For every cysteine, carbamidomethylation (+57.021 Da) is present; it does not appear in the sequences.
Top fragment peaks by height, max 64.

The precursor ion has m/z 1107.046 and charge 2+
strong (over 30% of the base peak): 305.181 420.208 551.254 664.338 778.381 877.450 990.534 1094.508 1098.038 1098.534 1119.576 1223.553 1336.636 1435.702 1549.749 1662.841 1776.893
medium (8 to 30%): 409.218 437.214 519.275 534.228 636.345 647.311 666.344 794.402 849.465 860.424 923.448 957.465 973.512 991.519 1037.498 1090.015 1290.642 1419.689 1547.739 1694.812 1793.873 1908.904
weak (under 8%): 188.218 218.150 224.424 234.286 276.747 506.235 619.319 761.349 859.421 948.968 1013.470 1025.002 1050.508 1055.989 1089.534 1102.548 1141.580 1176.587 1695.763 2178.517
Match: LGEHNINVLEGNEQFVDSAK
How sure: 0.99
Modifications: none; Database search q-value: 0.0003; Protein match: Anionic trypsin-2 (Prss2, P07146); Protein positions: 73-92; Measured neutral mass: 2212.077 Da; Order not fixed by the main ion series: G2-E3, A19-K20
Fragment annotation:
ion	m/z
y14	1549.75
y12	1336.64
b8	877.45
precursor-NH3++	1098.53
y10	1094.51
b6	664.34
y11	1223.55
b5	551.25
b10	1119.58
y3	305.18
b9	990.53
y4	420.21
b7	778.38
precursor-H2O++	1098.04
y13	1435.70
y15	1662.84
y17++	957.47
b4	437.21
y6	666.34
b16	1793.87
b13	1419.69
y5	519.28
b14	1547.74
b17	1908.90
b15	1694.81
a6	636.35
y7	794.40
b6-NH3	647.31
y8	923.45
b12	1290.64
a4	409.22
b8-NH3	860.42
b5-NH3	534.23
b9-NH3	973.51
y18-NH3++	1013.47
b10-NH3	1102.55
b11	1176.59
y19++	1050.51
b7-NH3	761.35
y2	218.15

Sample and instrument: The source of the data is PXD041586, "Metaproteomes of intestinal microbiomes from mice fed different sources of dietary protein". Conditions of this sample: strain: C57BL/6J; material: feces; treatment: 20% casein protein diet. Proteins were cut into peptides with trypsin. The instrument was Q Exactive HF, and the fragmentation method was HCD.